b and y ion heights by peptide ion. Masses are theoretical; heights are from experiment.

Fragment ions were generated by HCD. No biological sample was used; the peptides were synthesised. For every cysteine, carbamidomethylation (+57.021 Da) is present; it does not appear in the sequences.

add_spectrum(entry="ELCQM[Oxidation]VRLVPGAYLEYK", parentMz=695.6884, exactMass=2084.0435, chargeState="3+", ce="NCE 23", Mz=[147.113, 243.134, 310.176, 403.165, 439.219, 467.218, 470.742, 520.277, 523.760, 552.303, 573.294, 621.820, 654.869, 704.403, 715.366, 777.327, 777.921, 786.403, 841.950, 843.425, 921.966, 933.428, 940.477, 1039.546, 1046.512, 1145.581], y=[0.01, 0.05, 0.03, 0.01, 0.01, 0.06, 0.51, 0.01, 0.25, 0.01, 0.18, 0.01, 0.06, 0.04, 0.01, 0.01, 0.05, 0.01, 0.10, 0.04, 0.23, 0.01, 1.00, 0.01, 0.03, 0.08], ann=["y1+", "b2+", "y2+", "b3+", "y3+", "b7++", "y8++", "y9++", "b8++", "y4+", "b9++", "b10++", "y11++", "y12++", "y5+", "b6+", "y13++", "y6+", "y14++", "y7+", "y15++", "b7+", "y8+", "y9+", "b8+", "b9+"])

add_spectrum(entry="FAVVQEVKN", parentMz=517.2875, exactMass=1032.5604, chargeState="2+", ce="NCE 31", Mz=[133.061, 219.113, 261.156, 309.166, 318.181, 358.701, 360.224, 408.235, 417.250, 443.753, 489.267, 545.308, 617.325, 674.351, 716.394, 773.419, 815.462, 886.499], y=[0.11, 1.00, 0.36, 0.02, 0.35, 0.03, 0.18, 0.02, 0.04, 0.01, 0.14, 0.02, 0.30, 0.05, 0.47, 0.01, 0.39, 0.16], ann=["y1+", "b2+", "y2+", "y5++", "b3+", "y6++", "y3+", "y7++", "b4+", "y8++", "y4+", "b5+", "y5+", "b6+", "y6+", "b7+", "y7+", "y8+"])

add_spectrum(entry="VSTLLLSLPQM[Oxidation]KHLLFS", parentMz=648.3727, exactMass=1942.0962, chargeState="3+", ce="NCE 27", Mz=[106.050, 187.108, 253.118, 288.155, 401.239, 514.324, 558.797, 615.339, 616.345, 658.855, 715.397, 771.939, 828.481, 879.005, 922.521, 1116.587], y=[0.02, 0.27, 0.17, 0.10, 0.10, 0.10, 0.63, 0.17, 0.04, 0.47, 0.87, 1.00, 0.37, 0.52, 0.46, 0.29], ann=["y1+", "b2+", "y2+", "b3+", "b4+", "b5+", "y9++", "y10++", "y5+", "y11++", "y12++", "y13++", "y14++", "y15++", "y16++", "y9+"])